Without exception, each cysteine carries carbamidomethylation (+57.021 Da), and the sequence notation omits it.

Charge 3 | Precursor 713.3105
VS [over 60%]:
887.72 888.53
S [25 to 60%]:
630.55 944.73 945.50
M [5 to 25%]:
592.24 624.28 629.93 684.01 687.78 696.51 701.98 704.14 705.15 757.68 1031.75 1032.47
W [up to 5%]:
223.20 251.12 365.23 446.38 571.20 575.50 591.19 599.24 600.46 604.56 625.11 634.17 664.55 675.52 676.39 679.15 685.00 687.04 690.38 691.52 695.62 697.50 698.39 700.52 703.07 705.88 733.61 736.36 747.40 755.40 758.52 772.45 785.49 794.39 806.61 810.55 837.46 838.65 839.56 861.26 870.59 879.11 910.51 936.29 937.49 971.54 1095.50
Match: SYNPYFGCSIGCTDANRR
Confidence: 0.90
Mods: only the fixed ones; Intensity explained: 42%; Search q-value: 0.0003; Precursor neutral mass: 2136.910 Da; Stretches of unproven order: S1-Y2, P4-Y5, G7-C12, T13-R18
Peak annotations: 684.01 y12^2, 757.68 y13^2, 887.72 y15^2, 592.24 y15^3, 944.73 y16^2, 629.93 y16^3, 251.12 b2, 365.23 b3, 772.45 b6, 704.14 b12^2

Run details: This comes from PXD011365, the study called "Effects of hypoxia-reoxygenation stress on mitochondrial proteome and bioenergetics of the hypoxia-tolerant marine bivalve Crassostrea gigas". Biological source: Magallana gigas. Sample conditions: material: gill mitochondria; extract: phosphoprotein-enriched mitochondrial proteins. Digest: trypsin. Fragments were measured at unit resolution, so match them within 0.5 m/z.